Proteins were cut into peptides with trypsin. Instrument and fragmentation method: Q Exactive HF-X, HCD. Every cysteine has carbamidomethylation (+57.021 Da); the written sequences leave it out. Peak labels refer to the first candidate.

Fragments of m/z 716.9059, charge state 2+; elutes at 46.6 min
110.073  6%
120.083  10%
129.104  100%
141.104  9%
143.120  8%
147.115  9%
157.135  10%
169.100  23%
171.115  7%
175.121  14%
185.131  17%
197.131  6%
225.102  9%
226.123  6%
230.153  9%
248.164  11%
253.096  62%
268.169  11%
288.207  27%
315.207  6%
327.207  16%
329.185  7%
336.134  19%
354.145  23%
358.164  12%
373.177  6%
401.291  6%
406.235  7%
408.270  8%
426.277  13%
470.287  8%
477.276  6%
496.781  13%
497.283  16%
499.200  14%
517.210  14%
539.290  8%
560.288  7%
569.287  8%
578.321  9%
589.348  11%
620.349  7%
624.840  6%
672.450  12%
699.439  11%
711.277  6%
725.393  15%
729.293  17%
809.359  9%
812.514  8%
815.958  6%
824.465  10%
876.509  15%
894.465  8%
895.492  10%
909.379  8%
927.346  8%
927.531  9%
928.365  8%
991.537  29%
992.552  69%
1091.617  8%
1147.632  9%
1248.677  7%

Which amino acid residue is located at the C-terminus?
R, that is, arginine.

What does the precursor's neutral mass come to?
The calculation (m/z − 1.00728) × 2 returns 1431.797 Da.

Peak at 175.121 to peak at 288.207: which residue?
The two peaks differ by 113.086; this matches leucine or isoleucine (L/I), residue mass 113.084.

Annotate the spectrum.
  991.537 y9
  288.207 y2
  185.131 b2
  876.509 y8
  175.121 y1
  672.450 y6
  268.169 b3-H2O
  157.135 a2
  1147.632 y11
  539.290 b6-H2O
  812.514 y8-CH4SO
  1248.677 y12
  401.291 y3
  624.840 y12(2+)

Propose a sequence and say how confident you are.
IATGVDGM[+15.9949]GTIILR (confidence 0.99)
Further peaks fit a co-eluting peptide: DHTYPDPTKVPAVFTASATK, charge 3, m/z 716.04; its peaks: y1 147.115, y2 248.164, b2 253.096, b3 354.145, y4 406.235, y5 477.276, b4 517.210, y6 578.321, y7 725.393, b6 729.293, y8 824.465, y10 992.552, y11 1091.617